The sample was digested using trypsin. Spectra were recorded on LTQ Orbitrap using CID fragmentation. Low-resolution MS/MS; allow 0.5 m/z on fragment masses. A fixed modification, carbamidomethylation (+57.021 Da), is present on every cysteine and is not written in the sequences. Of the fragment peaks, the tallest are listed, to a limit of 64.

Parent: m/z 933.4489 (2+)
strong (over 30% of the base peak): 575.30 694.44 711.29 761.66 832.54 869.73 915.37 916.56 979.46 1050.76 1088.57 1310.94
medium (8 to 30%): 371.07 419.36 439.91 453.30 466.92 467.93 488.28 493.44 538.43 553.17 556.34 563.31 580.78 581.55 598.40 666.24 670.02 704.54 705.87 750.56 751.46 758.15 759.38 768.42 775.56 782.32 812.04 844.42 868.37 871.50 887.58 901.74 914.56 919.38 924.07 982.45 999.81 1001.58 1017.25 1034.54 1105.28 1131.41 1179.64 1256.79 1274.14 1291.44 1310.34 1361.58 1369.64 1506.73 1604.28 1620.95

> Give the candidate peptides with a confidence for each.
{"TLNNLMEAFAGESQANR": 0.99}

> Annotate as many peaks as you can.
y4 at 488.28, b5-H2O at 538.43, b5 at 556.34, y5 at 575.30, y6 at 704.54, y7 at 761.66, y8 at 832.54, b8 at 887.58, y9 at 979.46, b9 at 1034.54, y10 at 1050.76, b10-NH3 at 1088.57, y11 at 1179.64, y12 at 1310.94, b13-NH3 at 1361.58, b14 at 1506.73

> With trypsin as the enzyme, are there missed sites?
Missed cleavages: none.

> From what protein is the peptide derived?
Rubrerythrin family protein (LNN31_17520, A0ABY6HDF2, Acetobacterium wieringae), residues 6 to 22 (not unique: other genes encoding it, 1).

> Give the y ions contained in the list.
y4, y5, y6, y7, y8, y9, y10, y11 and y12.